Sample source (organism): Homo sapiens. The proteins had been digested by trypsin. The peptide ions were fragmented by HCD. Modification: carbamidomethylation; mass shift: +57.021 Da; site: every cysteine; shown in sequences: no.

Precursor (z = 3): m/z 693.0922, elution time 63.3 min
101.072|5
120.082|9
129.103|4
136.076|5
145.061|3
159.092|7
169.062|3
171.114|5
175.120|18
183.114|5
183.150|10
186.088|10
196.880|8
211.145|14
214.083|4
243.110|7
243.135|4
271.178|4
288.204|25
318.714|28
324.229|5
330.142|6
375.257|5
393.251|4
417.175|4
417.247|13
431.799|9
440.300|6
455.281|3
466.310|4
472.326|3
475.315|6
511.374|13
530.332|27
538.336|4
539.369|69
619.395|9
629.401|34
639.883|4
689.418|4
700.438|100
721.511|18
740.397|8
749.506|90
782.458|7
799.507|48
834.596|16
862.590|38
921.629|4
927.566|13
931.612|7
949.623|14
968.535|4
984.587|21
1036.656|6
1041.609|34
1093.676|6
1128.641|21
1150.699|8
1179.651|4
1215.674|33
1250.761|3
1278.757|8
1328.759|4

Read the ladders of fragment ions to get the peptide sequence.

The precursor at m/z 693.0922 with charge 3+ has a neutral mass of 2076.255 Da.

y ladder as read from the C-terminus, with water plus a proton (19.018) as the base:
y1 175.120: +156.102 = R
y2 288.204: +113.084 = L/I
y3 417.247: +129.043 = E
y4 530.332: +113.085 = L/I
y5 629.401: +99.069 = V
y6 700.438: +71.037 = A
y7 799.507: +99.069 = V
y8 927.566: +128.059 = Q
y9 984.587: +57.021 = G
y10 1041.609: +57.022 = G
y11 1128.641: +87.032 = S
y12 1215.674: +87.033 = S
y13 1328.759: +113.085 = L/I
Step from the final y ion to the whole peptide (MH+): 748.50 = residues not identified by this step

b-ion ladder, read starting at the N-terminus, from a single proton (1.007):
b? 440.300: +439.293 = residues not identified by this step
b? 539.369: +99.069 = V
b? 749.506: +210.137 = maybe L/I + P; order not shown
b? 862.590: +113.084 = L/I
b? 949.623: +87.033 = S
b? 1036.656: +87.033 = S
b? 1093.676: +57.020 = G
b? 1150.699: +57.023 = G
b? 1278.757: +128.058 = Q

These singly charged ions give only part of the sequence: <gap 439.293>V<gap 210.137>LSSGGQVAVLELR. Mass does not tell L from I, so L stands for either.

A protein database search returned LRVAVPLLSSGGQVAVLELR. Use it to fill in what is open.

Gap 439.293 -> LRVA (439.291)
Gap 210.137 -> PL (210.137)
The peptide's calculated mass is 2076.242 Da.

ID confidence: high
Matched peaks: 175.120 [y1], 288.204 [y2], 417.247 [y3], 530.332 [y4], 629.401 [y5], 700.438 [y6], 799.507 [y7], 927.566 [y8], 984.587 [y9], 1041.609 [y10], 1128.641 [y11], 1215.674 [y12], 1328.759 [y13], 440.300 [b4], 539.369 [b5], 318.714 [b6²⁺], 749.506 [b7], 375.257 [b7²⁺], 862.590 [b8], 431.799 [b8²⁺], 949.623 [b9], 475.315 [b9²⁺], 1036.656 [b10], 1093.676 [b11], 1150.699 [b12], 1278.757 [b13], 639.883 [b13²⁺], 689.418 [b14²⁺], 271.178 [y2-NH3], 455.281 [y8-H2O²⁺], 619.395 [b6-NH3], 931.612 [b9-H2O], 466.310 [b9-H2O²⁺], 538.336 [b11-H2O²⁺], 511.374 [a5], 721.511 [a7], 834.596 [a8], 921.629 [a9], 1250.761 [a13], 145.061 [SG internal], 171.114 [VA internal], 183.150 [PL-CO internal], 186.088 [GQ internal], 211.145 [PL internal], 243.110 [GGQ internal], 243.135 [LE internal], 324.229 [PLL internal], 330.142 [SGGQ internal], 101.072 [Q immonium]